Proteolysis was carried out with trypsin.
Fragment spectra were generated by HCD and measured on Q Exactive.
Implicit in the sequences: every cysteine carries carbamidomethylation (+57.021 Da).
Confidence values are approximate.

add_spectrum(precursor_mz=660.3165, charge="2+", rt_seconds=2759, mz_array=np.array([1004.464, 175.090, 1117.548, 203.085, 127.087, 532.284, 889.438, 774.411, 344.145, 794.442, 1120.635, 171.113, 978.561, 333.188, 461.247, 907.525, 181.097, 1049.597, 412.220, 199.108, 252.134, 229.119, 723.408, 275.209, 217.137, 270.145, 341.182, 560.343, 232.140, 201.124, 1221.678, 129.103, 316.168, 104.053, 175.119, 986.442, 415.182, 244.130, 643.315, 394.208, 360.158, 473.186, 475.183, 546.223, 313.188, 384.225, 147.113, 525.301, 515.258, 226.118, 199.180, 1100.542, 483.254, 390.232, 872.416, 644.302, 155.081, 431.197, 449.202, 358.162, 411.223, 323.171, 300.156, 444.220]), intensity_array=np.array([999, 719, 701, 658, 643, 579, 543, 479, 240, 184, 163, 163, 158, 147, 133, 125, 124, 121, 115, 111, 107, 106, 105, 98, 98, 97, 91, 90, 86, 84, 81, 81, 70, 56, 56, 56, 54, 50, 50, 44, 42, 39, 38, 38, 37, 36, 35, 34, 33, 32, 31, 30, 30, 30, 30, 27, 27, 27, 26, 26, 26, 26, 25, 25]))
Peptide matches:
* AMLDDLEAQTGR: very high
Elemental formula: C53H90N16O21S
Theoretical neutral mass: 1318.6187 Da
Matched intensity: 64%
Bonds covered: 9 of 11
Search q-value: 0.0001
Precursor neutral mass: 1318.618 Da
Order not fixed by the main ion series: A1-M2, L6-E7
Explained peaks:
104.053  Imm-M
175.090  a2
175.119  y1
201.124  int. LD-CO
203.085  b2
229.119  int. LD
232.140  y2
316.168  b3
333.188  y3
344.145  int. LDD
358.162  int. DLE
360.158  int. MLD
431.197  b4
444.220  y4-NH3
461.247  y4
473.186  int. DDLE
475.183  int. MLDD
515.258  y5-NH3
532.284  y5
546.223  b5
643.315  y6-H2O
644.302  y6-NH3
774.411  y7
872.416  y8-NH3
889.438  y8
1004.464  y9
1117.548  y10